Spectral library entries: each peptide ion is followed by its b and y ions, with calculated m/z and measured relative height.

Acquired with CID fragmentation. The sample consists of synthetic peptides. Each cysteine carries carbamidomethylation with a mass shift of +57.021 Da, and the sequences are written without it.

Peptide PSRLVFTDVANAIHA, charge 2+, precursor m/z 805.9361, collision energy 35
227.114 | 4 y2+
340.198 | 4 y3+
341.193 | 3 b3+
348.195 | 1 y7++
401.235 | 1 b7++
411.235 | 2 y4+
454.277 | 2 b4+
456.233 | 1 y9++
458.748 | 2 b8++
508.282 | 2 b9++
525.278 | 7 y5+
543.801 | 2 b10++
553.346 | 7 b5+
579.301 | 2 y11++
596.315 | 6 y6+
600.822 | 8 b11++
636.341 | 28 b12++
692.883 | 6 b13++
695.383 | 20 y7+
700.414 | 6 b6+
757.410 | 4 y14++
761.412 | 100 b14++
801.462 | 1 b7+
810.410 | 1 y8+
911.458 | 3 y9+
916.489 | 33 b8+
1015.557 | 8 b9+
1058.526 | 7 y10+
1086.594 | 9 b10+
1157.595 | 2 y11+
1200.637 | 6 b11+
1270.679 | 3 y12+
1271.674 | 16 b12+
1384.758 | 79 b13+
1426.780 | 1 y13+

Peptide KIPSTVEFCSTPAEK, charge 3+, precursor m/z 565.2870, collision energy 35
170.123 | 1 b3++
174.100 | 1 y3++
222.626 | 3 y4++
242.186 | 14 b2+
264.163 | 1 b5++
273.150 | 1 y5++
276.155 | 4 y2+
313.697 | 2 b6++
316.666 | 2 y6++
339.239 | 2 b3+
347.193 | 2 y3+
378.219 | 18 b7++
396.681 | 22 y7++
426.271 | 3 b4+
444.245 | 53 y4+
451.753 | 32 b8++
470.216 | 75 y8++
527.319 | 13 b5+
531.768 | 89 b9++
534.737 | 24 y9++
545.293 | 26 y5+
575.284 | 7 b10++
584.271 | 7 y10++
625.808 | 30 b11++
626.387 | 43 b6+
632.325 | 74 y6+
634.795 | 4 y11++
674.334 | 3 b12++
678.311 | 4 y12++
709.853 | 8 b13++
726.837 | 100 y13++
755.430 | 50 b7+
774.374 | 34 b14++
783.379 | 2 y14++
792.356 | 37 y7+
902.498 | 12 b8+
939.424 | 15 y8+
1062.529 | 3 b9+
1068.467 | 3 y9+
1149.561 | 1 b10+
1250.609 | 1 b11+

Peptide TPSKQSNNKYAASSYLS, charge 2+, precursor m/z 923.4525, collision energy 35
286.140 | 1 b3+
382.197 | 1 y3+
414.235 | 2 b4+
429.209 | 1 b8++
469.229 | 1 y4+
493.257 | 1 b9++
495.251 | 1 y9++
542.293 | 3 b5+
552.272 | 1 y10++
556.261 | 1 y5+
574.788 | 1 b10++
609.293 | 1 y11++
610.307 | 2 b11++
627.298 | 2 y6+
629.325 | 2 b6+
645.826 | 5 b12++
652.810 | 1 y12++
689.341 | 4 b13++
698.336 | 3 y7+
716.839 | 1 y13++
732.857 | 6 b14++
743.368 | 3 b7+
780.886 | 6 y14++
814.389 | 35 b15++
824.402 | 5 y15++
857.411 | 11 b8+
870.931 | 100 b16++
872.929 | 5 y16++
985.506 | 7 b9+
989.494 | 2 y9+
1103.537 | 2 y10+
1148.569 | 7 b10+
1217.580 | 1 y11+
1219.607 | 10 b11+
1290.644 | 11 b12+
1304.612 | 5 y12+
1377.676 | 4 b13+
1432.670 | 2 y13+
1464.708 | 1 b14+
1560.765 | 1 y14+
1627.771 | 1 b15+
1647.797 | 1 y15+

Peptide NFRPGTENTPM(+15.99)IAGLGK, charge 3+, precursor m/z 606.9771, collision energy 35
204.134 | 5 y2+
209.614 | 1 b3++
223.142 | 1 y5++
258.140 | 1 b4++
262.119 | 5 b2+
317.218 | 1 y3+
337.174 | 1 b6++
374.240 | 7 y4+
401.696 | 71 b7++
401.728 | 71 y8++
418.220 | 31 b3+
445.277 | 7 y5+
452.252 | 9 y9++
458.717 | 8 b8++
509.241 | 100 b9++
509.273 | 100 y10++
515.273 | 2 b4+
557.767 | 6 b10++
558.361 | 8 y6+
572.294 | 7 b5+
573.795 | 7 y11++
624.319 | 2 y12++
631.285 | 5 b11++
652.829 | 1 y13++
673.342 | 7 b6+
687.827 | 8 b12++
701.356 | 25 y14++
705.396 | 32 y7+
723.346 | 11 b13++
751.856 | 3 b14++
779.406 | 22 y15++
802.384 | 93 b7+
802.449 | 93 y8+
808.398 | 26 b15++
836.909 | 8 b16++
903.497 | 4 y9+
916.427 | 11 b8+
1017.475 | 20 b9+
1017.540 | 20 y10+
1114.528 | 1 b10+

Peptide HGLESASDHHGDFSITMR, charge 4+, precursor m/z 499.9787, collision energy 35
175.119 | 5 y1+
195.088 | 1 b2+
204.107 | 3 y3++
219.111 | 1 b4++
260.649 | 6 y4++
262.627 | 1 b5++
298.145 | 2 b6++
304.165 | 3 y5++
306.159 | 13 y2+
308.172 | 14 b3+
312.139 | 1 b9+++
341.661 | 4 b7++
355.171 | 2 y9+++
377.699 | 4 y6++
400.857 | 1 y10+++
407.207 | 100 y3+
415.174 | 34 b12+++
435.213 | 3 y7++
437.214 | 9 b4+
439.200 | 2 y11+++
463.724 | 3 y8++
464.197 | 92 b13+++
468.210 | 12 y12+++
491.889 | 12 y13+++
493.208 | 32 b14+++
520.291 | 36 y4+
524.246 | 7 b5+
530.903 | 2 b15+++
532.253 | 3 y9++
536.234 | 5 b10++
563.914 | 1 y15+++
564.585 | 10 b16+++
564.745 | 10 b11++
595.283 | 6 b6+
600.783 | 5 y10++
607.323 | 19 y5+
608.265 | 7 b17+++
620.616 | 5 y17+++
622.258 | 32 b12++
658.296 | 17 y11++
682.315 | 3 b7+
695.792 | 31 b13++
701.812 | 26 y12++
737.331 | 5 y13++
739.308 | 44 b14++
754.392 | 6 y6+
780.847 | 1 y14++
795.850 | 6 b15++
797.342 | 6 b8+
845.368 | 1 y15++
846.374 | 1 b16++
869.419 | 1 y7+
901.910 | 1 y16++
926.440 | 1 y8+
930.421 | 1 y17++
934.401 | 1 b9+
1063.499 | 1 y9+
1243.509 | 1 b12+

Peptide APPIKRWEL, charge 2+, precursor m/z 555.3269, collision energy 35
169.097 | 5 b2+
254.168 | 1 b5++
261.145 | 1 y2+
266.150 | 3 b3+
302.166 | 1 y4++
332.219 | 1 b6++
366.214 | 1 y5++
379.234 | 4 b4+
422.756 | 2 y6++
425.258 | 2 b7++
447.224 | 1 y3+
471.282 | 63 y7++
489.780 | 14 b8++
507.329 | 3 b5+
519.808 | 100 y8++
603.325 | 10 y4+
663.430 | 3 b6+
731.420 | 13 y5+
844.504 | 13 y6+
849.509 | 1 b7+
941.557 | 71 y7+
978.552 | 1 b8+
1038.609 | 1 y8+

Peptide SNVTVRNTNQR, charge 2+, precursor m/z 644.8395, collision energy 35
202.082 | 52 b2+
301.151 | 21 b3+
303.178 | 16 y2+
329.188 | 2 b6++
386.209 | 7 b7++
394.710 | 7 y6++
402.198 | 24 b4+
417.220 | 32 y3+
436.733 | 3 b8++
444.244 | 21 y7++
493.754 | 2 b9++
494.768 | 17 y8++
501.267 | 16 b5+
518.268 | 42 y4+
544.302 | 37 y9++
632.311 | 99 y5+
657.368 | 39 b6+
771.411 | 100 b7+
788.412 | 6 y6+
872.458 | 36 b8+
887.481 | 8 y7+
986.501 | 34 b9+
988.528 | 17 y8+
1087.597 | 15 y9+
1114.560 | 56 b10+

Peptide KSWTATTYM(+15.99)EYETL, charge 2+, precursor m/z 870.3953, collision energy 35
362.192 | 3 y3+
402.214 | 3 b3+
470.232 | 1 b8++
503.261 | 6 b4+
525.255 | 4 y4+
574.298 | 24 b5+
608.271 | 11 b10++
654.298 | 6 y5+
675.346 | 26 b6+
689.803 | 12 b11++
754.324 | 40 b12++
776.394 | 23 b7+
801.333 | 18 y6+
804.848 | 100 b13++
939.457 | 28 b8+
964.397 | 14 y7+
1065.444 | 16 y8+
1086.492 | 17 b9+
1166.492 | 20 y9+
1215.535 | 21 b10+
1237.529 | 7 y10+
1338.577 | 6 y11+
1378.598 | 31 b11+
1507.641 | 40 b12+
1524.656 | 1 y12+
1608.689 | 1 b13+
1611.688 | 1 y13+

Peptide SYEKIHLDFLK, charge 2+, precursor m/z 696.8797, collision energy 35
251.103 | 14 b2+
260.197 | 7 y2+
311.166 | 1 b5++
380.145 | 11 b3+
386.721 | 2 y6++
407.265 | 45 y3+
436.237 | 1 b7++
443.263 | 2 y7++
493.751 | 4 b8++
507.311 | 23 y8++
508.240 | 13 b4+
522.292 | 27 y4+
567.285 | 15 b9++
571.832 | 23 y9++
621.324 | 47 b5+
623.827 | 20 b10++
635.376 | 33 y5+
653.364 | 9 y10++
758.383 | 24 b6+
772.435 | 100 y6+
871.467 | 20 b7+
885.519 | 78 y7+
986.494 | 55 b8+
1013.614 | 27 y8+
1133.563 | 15 b9+
1142.657 | 16 y9+
1246.647 | 36 b10+

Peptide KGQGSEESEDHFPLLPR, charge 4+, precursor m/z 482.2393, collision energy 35
136.589 | 1 y2++
175.119 | 4 y1+
186.106 | 4 b4++
186.124 | 4 b2+
193.132 | 1 y3++
272.172 | 32 y2+
294.143 | 7 b6++
298.200 | 22 y5++
314.182 | 6 b3+
332.187 | 3 y8+++
358.664 | 28 b7++
371.204 | 9 b4+
371.734 | 9 y6++
375.201 | 8 y9+++
385.256 | 26 y3+
395.499 | 5 b11+++
402.180 | 13 b8++
440.264 | 12 y7++
444.521 | 14 b12+++
447.226 | 31 y11+++
458.236 | 36 b5+
466.701 | 27 b9++
476.872 | 4 b13+++
490.240 | 3 y12+++
497.777 | 18 y8++
498.340 | 23 y4+
514.567 | 12 b14+++
519.251 | 4 y13+++
524.215 | 3 b10++
538.258 | 8 y14+++
552.262 | 23 b15+++
562.298 | 30 y9++
580.944 | 9 y15+++
584.613 | 8 b16+++
587.278 | 24 b6+
592.744 | 11 b11++
595.393 | 17 y5+
599.952 | 8 y16+++
605.814 | 100 y10++
666.279 | 34 b12++
670.336 | 45 y11++
714.805 | 9 b13++
716.321 | 15 b7+
734.857 | 8 y12++
742.461 | 2 y6+
771.347 | 48 b14++
778.373 | 4 y13++
803.353 | 1 b8+
806.884 | 1 y14++
827.889 | 3 b15++
870.913 | 1 y15++
876.415 | 1 b16++
879.520 | 1 y7+
899.424 | 1 y16++
932.396 | 1 b9+

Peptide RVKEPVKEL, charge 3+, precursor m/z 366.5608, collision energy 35
132.102 | 5 y1+
192.640 | 2 b3++
195.123 | 8 y3++
244.658 | 1 y4++
256.177 | 15 b2+
257.161 | 58 b4++
261.145 | 2 y2+
293.184 | 100 y5++
305.687 | 4 b5++
355.221 | 8 b6++
384.272 | 37 b3+
389.239 | 15 y3+
419.269 | 11 b7++
421.753 | 1 y7++
471.287 | 1 y8++
483.790 | 20 b8++
488.308 | 7 y4+
513.314 | 30 b4+
585.361 | 41 y5+
610.367 | 1 b5+
709.436 | 3 b6+
714.403 | 1 y6+
837.531 | 1 b7+
842.498 | 1 y7+

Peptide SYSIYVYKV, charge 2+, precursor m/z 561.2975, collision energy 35
246.181 | 10 y2+
251.103 | 27 b2+
336.192 | 1 y5++
338.135 | 7 b3+
409.245 | 15 y3+
436.250 | 1 y7++
451.219 | 10 b4+
502.758 | 100 b8++
508.313 | 12 y4+
517.781 | 1 y8++
614.282 | 12 b5+
671.376 | 35 y5+
713.350 | 24 b6+
784.460 | 9 y6+
871.492 | 67 y7+
876.414 | 24 b7+
1004.509 | 30 b8+
1034.556 | 1 y8+

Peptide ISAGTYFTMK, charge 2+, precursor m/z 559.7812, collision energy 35
201.123 | 24 b2+
272.160 | 7 b3+
278.153 | 3 y2+
329.182 | 6 b4+
345.170 | 5 y5++
379.201 | 6 y3+
424.205 | 3 y7++
430.230 | 12 b5+
459.723 | 15 y8++
503.239 | 35 y9++
526.269 | 18 y4+
593.293 | 8 b6+
689.333 | 22 y5+
740.361 | 5 b7+
790.380 | 16 y6+
841.409 | 5 b8+
847.402 | 39 y7+
918.439 | 100 y8+
972.450 | 5 b9+
1005.471 | 28 y9+